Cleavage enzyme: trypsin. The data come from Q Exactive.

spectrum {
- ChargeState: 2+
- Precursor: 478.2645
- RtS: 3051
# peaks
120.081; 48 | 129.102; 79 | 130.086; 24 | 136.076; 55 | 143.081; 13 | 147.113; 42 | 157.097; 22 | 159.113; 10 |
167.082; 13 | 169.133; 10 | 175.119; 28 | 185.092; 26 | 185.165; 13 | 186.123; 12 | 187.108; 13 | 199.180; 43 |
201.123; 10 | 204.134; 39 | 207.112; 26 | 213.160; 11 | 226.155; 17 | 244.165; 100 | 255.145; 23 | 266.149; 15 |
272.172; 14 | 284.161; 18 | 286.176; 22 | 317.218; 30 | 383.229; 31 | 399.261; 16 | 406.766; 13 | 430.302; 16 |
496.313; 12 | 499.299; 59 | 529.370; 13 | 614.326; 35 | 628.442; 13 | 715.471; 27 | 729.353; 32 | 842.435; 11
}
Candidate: ILDDLNPR (confidence 0.99)
Modifications: none; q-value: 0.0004
What each peak is:
- 175.119: y1
- 199.180: a2
- 255.145: y2-NH3
- 272.172: y2
- 499.299: y4
- 614.326: y5
- 729.353: y6
- 842.435: y7
Probably mixed in: AAPSVVIIGK, 2+, precursor 477.80. Ions: b2 143.081, y1 147.113, y2 204.134, y3 317.218, y4 430.302, y5 529.370, y6 628.442, y7 715.471